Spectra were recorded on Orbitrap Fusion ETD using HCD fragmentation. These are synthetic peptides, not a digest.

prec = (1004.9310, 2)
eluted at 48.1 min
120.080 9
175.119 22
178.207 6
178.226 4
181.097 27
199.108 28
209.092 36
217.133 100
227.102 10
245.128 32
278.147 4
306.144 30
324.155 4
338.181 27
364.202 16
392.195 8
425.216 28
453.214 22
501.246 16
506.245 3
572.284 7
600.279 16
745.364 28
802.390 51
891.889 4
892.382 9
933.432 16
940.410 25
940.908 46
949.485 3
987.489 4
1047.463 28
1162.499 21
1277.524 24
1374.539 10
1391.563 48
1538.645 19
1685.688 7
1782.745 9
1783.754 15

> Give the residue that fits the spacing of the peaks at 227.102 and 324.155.
The residue mass of proline (P) is 97.053, which matches the gap of 97.053.

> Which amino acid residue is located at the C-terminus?
Arginine, symbol R.

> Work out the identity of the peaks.
  175.119 y1
  338.181 y2
  501.246 y3
  745.364 y5
  802.390 y6
  933.432 y7
  1047.463 y8
  1162.499 y9
  1277.524 y10
  1391.563 y11
  1538.645 y12
  1685.688 y13
  1782.745 y14
  891.889 y14++
  940.410 y15++
  227.102 b2
  324.155 b3
  1374.539 y11-NH3
  209.092 b2-H2O
  306.144 b3-H2O
  453.214 b4-H2O
  600.279 b5-H2O
  199.108 a2
  217.133 internal-PF-CO
  245.128 internal-PF
  392.195 internal-PFF
  506.245 internal-PFFN
  120.080 imm. F
  892.382 y14++ isotope
  940.908 y15++ isotope
  1783.754 y14 isotope

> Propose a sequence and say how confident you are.
1) EPPFFNDDNMGPFYYR (0.99)

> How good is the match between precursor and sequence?
Using the theoretical m/z of 1004.9304, one obtains an error of +0.6 ppm.